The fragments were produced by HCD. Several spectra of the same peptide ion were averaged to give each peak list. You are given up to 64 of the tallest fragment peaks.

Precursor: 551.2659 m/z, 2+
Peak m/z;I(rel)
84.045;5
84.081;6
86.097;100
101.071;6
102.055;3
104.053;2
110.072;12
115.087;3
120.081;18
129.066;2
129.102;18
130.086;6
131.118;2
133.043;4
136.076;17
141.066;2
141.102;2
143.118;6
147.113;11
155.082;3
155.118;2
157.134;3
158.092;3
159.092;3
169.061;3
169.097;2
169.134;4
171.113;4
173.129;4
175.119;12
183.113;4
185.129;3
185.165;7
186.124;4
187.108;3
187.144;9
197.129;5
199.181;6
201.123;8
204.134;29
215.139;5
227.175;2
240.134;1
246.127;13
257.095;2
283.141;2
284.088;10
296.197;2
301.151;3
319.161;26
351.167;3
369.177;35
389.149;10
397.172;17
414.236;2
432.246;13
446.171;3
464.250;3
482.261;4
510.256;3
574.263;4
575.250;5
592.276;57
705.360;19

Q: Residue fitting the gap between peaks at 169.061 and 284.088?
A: A residue mass of 115.027, that of aspartate (D), matches the observed gap of 115.027.

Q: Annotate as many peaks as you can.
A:
- y_1 +K, 147.113
- y_2 +G, 204.134
- y_3 +D, 319.161
- y_4 +L, 432.246
- y_5 +C(+57.02), 592.276
- y_6 +I, 705.360
- b_2 +Q(-17.03)G, 169.061
- b_3 +D, 284.088
- b_4 +L, 397.172
- b_5 +I, 510.256
- y_1-H2O, 129.102
- y_1-NH3, 130.086
- y_2-H2O, 186.124
- y_2-NH3, 187.108
- y_3-H2O, 301.151
- y_4-H2O, 414.236
- y_5-H2O, 574.263
- y_5-NH3, 575.250
- a_1, 84.045
- a_2, 141.066
- a_4, 369.177
- a_5, 482.261
- int. LI-CO, 199.181
- int. LI, 227.175
- int. C(+57.02)LD, 389.149
- int. C(+57.02)LDG, 446.171
- K-NH3 immonium, 84.081
- L/I immonium, 86.097
- C(cam) immonium, 133.043

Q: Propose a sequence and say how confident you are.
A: Q(-17.03)GDLIC(+57.02)LDGK (0.99)

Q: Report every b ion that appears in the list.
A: b2, b3, b4 and b5.

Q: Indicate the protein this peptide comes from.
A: Succinate--CoA ligase [ADP-forming] subunit beta (sucC, P0A836), residues 206 to 215.

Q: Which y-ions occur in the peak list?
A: y1, y2, y3, y4, y5 and y6.